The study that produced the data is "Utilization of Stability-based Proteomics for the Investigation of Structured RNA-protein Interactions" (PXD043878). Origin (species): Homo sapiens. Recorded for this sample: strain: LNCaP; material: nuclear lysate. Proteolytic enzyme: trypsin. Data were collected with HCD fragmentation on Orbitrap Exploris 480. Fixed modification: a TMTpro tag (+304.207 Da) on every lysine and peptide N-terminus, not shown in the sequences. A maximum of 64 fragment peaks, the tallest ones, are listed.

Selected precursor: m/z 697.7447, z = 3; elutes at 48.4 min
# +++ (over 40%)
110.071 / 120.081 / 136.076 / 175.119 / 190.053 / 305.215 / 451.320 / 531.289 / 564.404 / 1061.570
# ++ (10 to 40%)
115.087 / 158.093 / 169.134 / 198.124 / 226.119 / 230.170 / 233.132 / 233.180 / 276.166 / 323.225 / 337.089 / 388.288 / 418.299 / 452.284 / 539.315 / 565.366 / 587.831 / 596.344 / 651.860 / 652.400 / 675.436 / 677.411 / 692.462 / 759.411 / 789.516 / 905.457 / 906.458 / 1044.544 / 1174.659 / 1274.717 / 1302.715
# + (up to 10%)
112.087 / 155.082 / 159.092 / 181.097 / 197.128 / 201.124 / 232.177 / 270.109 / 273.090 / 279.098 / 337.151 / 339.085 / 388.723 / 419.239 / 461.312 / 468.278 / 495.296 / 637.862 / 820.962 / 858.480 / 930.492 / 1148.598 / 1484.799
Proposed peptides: {"RWEVADLQPQLK": 0.99}
Modifications: only the fixed ones
Molecular formula: C83[13C]14H157N21[15N]4O25
Theoretical neutral mass: 2090.2134 Da
Share of listed intensity explained: 43%
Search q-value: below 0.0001
Taxon: Homo sapiens
Order taken from the database: W2-E3, V4-D6
Assigned peaks:
112.09  R-NH3 immonium
159.09  W immonium
305.22  tag ion
388.72  b3^2
451.32  y1
461.31  b1
531.29  b6^2
564.40  y2
587.83  b7^2
651.86  b8^2
675.44  y3-NH3
692.46  y3
759.41  b3-NH3
789.52  y4
820.96  b11^2
858.48  b4-NH3
1044.54  b6-NH3
1061.57  b6
1174.66  b7
1274.72  a8
1302.72  b8